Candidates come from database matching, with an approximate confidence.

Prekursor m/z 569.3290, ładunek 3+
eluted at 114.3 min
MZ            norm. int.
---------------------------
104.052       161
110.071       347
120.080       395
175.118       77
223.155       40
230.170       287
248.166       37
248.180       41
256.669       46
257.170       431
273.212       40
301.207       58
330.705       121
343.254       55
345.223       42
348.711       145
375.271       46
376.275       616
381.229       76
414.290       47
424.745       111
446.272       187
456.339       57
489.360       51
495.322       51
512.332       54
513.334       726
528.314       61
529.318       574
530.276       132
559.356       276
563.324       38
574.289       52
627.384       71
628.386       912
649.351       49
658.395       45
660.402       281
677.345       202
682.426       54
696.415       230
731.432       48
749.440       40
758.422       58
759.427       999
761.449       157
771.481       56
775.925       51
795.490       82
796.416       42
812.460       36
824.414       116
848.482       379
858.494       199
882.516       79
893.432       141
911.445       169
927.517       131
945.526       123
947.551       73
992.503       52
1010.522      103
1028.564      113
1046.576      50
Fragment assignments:
imm M: 104.052
imm H: 110.071
imm F: 120.080
tag ion: 230.170
y2++: 257.170
a1: 273.212
b1: 301.207
y3++: 330.705
y1: 376.275
y4++: 381.229
b2: 414.290
y5++: 424.745
y2-H2O: 495.322
y2: 513.334
b3: 529.318
p-H2O+++: 563.324
b4: 628.386
y3: 660.402
a5: 731.432
b5: 759.427
y4: 761.449
y5: 848.482
b6: 858.494
b7-H2O: 927.517
b7: 945.526
y6: 947.551
b8-H2O: 1028.564
b8: 1046.576
Best hit: (+229.16)-ALDVMVSTFHK(+229.16) [confident]
Molecular formula: C72[13C]8H130N16[15N]2O20S
Precursor mass error: +0.8 ppm
Intensity explained: 71%
Organism: Felis catus
Observed mass: 1704.965 Da

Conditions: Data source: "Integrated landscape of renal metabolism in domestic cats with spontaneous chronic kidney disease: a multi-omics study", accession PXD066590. Species: Felis catus. Experimental condition: material: kidney medulla. Protein cleavage by trypsin. Data acquired on Orbitrap Fusion Lumos.